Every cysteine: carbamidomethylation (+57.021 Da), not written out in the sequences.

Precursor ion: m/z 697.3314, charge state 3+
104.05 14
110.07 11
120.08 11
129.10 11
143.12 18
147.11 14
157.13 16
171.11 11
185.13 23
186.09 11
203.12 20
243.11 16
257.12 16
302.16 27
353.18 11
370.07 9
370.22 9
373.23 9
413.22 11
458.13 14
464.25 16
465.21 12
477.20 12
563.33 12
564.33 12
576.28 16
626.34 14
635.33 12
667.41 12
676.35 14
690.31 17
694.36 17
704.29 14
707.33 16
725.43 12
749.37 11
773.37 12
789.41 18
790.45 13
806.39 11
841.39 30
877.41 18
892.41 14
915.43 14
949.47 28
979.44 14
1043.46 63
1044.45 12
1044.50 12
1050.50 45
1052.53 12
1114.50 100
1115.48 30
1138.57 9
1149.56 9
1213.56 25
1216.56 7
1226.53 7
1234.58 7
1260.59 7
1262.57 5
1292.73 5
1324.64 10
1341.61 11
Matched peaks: 147.11 -> y1, 464.25 -> y4, 694.36 -> y6, 841.39 -> y7, 1043.46 -> y9, 1114.50 -> y10, 1213.56 -> y11, 1341.61 -> y12, 171.11 -> b2, 302.16 -> b3, 635.33 -> b6, 749.37 -> b7, 877.41 -> b8, 129.10 -> y1-H2O, 676.35 -> y6-H2O, 1050.50 -> y10-CH4SO, 1149.56 -> y11-CH4SO, 143.12 -> a2, 465.21 -> int. MVYA, 104.05 -> imm. M
Candidate peptides:
* GLMVYANQVASDM(ox)MVSVMK, 0.95
Modified residues: oxidation on M13; Theoretical neutral mass: 2088.9716 Da; Matched intensity: 46%; Bond coverage: 11 of 18; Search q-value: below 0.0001; Protein's organism: Sus scrofa; Measured neutral mass: 2088.972 Da

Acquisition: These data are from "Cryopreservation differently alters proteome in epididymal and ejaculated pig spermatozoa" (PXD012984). Taxonomy: Sus scrofa domesticus. Experimental condition: material: spermatozoa. The enzyme used for digestion was trypsin. Which instrument? TripleTOF 5600.